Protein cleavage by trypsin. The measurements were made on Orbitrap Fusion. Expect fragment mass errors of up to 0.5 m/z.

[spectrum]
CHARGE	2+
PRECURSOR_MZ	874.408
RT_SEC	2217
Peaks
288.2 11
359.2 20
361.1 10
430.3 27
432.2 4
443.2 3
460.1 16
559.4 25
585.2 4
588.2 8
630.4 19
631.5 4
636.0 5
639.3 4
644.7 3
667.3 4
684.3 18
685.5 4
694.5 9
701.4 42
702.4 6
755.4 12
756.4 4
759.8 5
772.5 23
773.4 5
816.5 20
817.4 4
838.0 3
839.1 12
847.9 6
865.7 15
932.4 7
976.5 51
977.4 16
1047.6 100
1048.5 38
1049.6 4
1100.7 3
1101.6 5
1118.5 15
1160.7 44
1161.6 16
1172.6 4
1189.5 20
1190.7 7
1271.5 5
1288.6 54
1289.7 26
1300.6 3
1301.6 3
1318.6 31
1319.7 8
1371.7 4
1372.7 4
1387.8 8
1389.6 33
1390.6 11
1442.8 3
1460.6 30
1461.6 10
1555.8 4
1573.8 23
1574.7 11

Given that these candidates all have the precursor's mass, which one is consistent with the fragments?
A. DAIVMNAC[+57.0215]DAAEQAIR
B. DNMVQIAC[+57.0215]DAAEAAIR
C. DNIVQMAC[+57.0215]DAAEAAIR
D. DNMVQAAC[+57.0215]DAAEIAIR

B fits best.

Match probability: 0.99
Peaks accounted for: y10 at 1047.6, y12 at 1288.6, y9 at 976.5, y11 at 1160.7, y7 or b6 at 701.4, y10 M+1 at 1048.5, b13 at 1389.6, b12 at 1318.6, b14 at 1460.6, y4 at 430.3, y12 M+1 at 1289.7, y5 at 559.4, b15 at 1573.8, b7 at 772.5, b11 at 1189.5, y8 at 816.5, y3 at 359.2, y6 at 630.4, b6-NH3 at 684.3, b4 at 460.1, y9 M+1 at 977.4, y11 M+1 at 1161.6, b10 at 1118.5, p-H2O^2 at 865.7, b7-NH3 at 755.4, y2 at 288.2, b13 M+1 at 1390.6, b15 M+1 at 1574.7, b14 M+1 at 1461.6, b3 at 361.1, y13^2 at 694.5, b5 at 588.2, y13 at 1387.8, b12 M+1 at 1319.7, b8 at 932.4, b11 M+1 at 1190.7, y12-H2O^2 at 636.0, b7 M+1 at 773.4, y14^2 at 759.8, b10-NH3 at 1101.6, b13-NH3 at 1372.7, b6-NH3 M+1 at 685.5, a4 at 432.2, b11-NH3 at 1172.6, b13-H2O at 1371.7, b7-NH3 M+1 at 756.4, y6 M+1 at 631.5, y8 M+1 at 817.4, b15-H2O at 1555.8, b14-H2O at 1442.8, b4-NH3 at 443.2, b12-H2O at 1300.6